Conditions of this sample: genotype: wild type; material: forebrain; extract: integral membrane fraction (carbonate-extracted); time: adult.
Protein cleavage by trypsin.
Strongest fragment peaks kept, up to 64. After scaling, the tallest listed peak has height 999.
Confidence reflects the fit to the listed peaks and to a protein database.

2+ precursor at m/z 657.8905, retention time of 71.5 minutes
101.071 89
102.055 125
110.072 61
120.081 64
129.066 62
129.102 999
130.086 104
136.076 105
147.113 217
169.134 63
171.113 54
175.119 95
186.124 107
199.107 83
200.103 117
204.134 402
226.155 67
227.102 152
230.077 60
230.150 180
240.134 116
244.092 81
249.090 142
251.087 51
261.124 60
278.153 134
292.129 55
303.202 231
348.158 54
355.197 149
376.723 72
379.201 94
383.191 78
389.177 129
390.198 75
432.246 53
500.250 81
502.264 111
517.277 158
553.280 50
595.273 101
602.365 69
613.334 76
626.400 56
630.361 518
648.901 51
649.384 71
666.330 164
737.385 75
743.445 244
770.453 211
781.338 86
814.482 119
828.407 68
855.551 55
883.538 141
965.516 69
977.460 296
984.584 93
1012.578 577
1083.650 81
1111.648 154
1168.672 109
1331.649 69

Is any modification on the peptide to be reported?
No, there is none to report.

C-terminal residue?
Lysine, i.e. K.

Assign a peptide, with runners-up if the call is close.
RIATLASGLEVGK
Confidence: very strong, 99%

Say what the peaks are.
102.055 imm E | 129.102 y1-H2O | 130.086 y1-NH3 | 147.113 y1 | 186.124 y2-H2O | 204.134 y2 | 303.202 y3 | 376.723 b8-H2O^2 | 432.246 y4 | 626.400 b6 | 649.384 precursor-NH3^2 | 770.453 b8 | 883.538 b9 | 984.584 a10 | 1012.578 b10 | 1083.650 a11 | 1111.648 b11 | 1168.672 b12

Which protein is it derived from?
Sodium/potassium-transporting ATPase subunit alpha-3 (Atp1a3, Q6PIC6), residues 259 to 271.

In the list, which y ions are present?
y1, y2, y3 and y4.